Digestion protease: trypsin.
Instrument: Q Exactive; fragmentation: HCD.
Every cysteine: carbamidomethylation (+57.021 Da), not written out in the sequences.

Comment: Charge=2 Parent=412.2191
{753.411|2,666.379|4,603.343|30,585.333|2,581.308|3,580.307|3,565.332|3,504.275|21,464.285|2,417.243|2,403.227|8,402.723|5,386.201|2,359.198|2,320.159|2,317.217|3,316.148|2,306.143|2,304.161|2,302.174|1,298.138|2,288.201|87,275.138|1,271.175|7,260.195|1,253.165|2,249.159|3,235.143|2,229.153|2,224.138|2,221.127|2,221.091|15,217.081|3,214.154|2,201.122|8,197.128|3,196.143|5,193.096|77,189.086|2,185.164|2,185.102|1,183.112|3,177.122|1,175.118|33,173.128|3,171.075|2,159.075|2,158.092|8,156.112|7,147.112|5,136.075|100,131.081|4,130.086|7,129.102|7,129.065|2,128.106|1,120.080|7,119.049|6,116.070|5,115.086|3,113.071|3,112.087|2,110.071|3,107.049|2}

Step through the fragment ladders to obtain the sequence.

From precursor m/z 412.2191 and charge 2+, the neutral mass comes to 822.424 Da.

y ions in order from the C-terminus, measured from water plus a proton (19.018):
y1 175.118: +156.100 = R
y2 288.201: +113.083 = L/I
y3 403.227: +115.026 = D
y4 504.275: +101.048 = T
y5 603.343: +99.068 = V
Gap between the last y ion and the whole peptide (MH+): 220.09 = maybe G + Y; order not shown

b series read N-terminus first; origin at a proton (1.007):
b2 221.091: +220.084 = maybe G + Y; order not shown
b3 320.159: +99.068 = V

Combined: [gap 220.084]VTDLR. These steps give only the mass of each gap. I and L are not distinguished.

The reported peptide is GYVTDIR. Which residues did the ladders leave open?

GY weighs 220.085, for the gap of 220.084.
Calculated mass 822.424 Da; observed 822.424 Da.

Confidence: high
Interpreted peaks: {"175.118": "y(1)", "288.201": "y(2)", "403.227": "y(3)", "504.275": "y(4)", "603.343": "y(5)", "302.174": "y(5)++", "221.091": "b(2)", "320.159": "b(3)", "158.092": "y(1)-NH3", "271.175": "y(2)-NH3", "386.201": "y(3)-NH3", "585.333": "y(5)-H2O", "193.096": "a(2)", "173.128": "internal VT-CO", "183.112": "internal VT-H2O", "189.086": "internal TD-CO", "201.122": "internal VT", "217.081": "internal TD", "298.138": "internal VTD-H2O", "316.148": "internal VTD", "112.087": "immonium R-NH3", "136.075": "immonium Y"}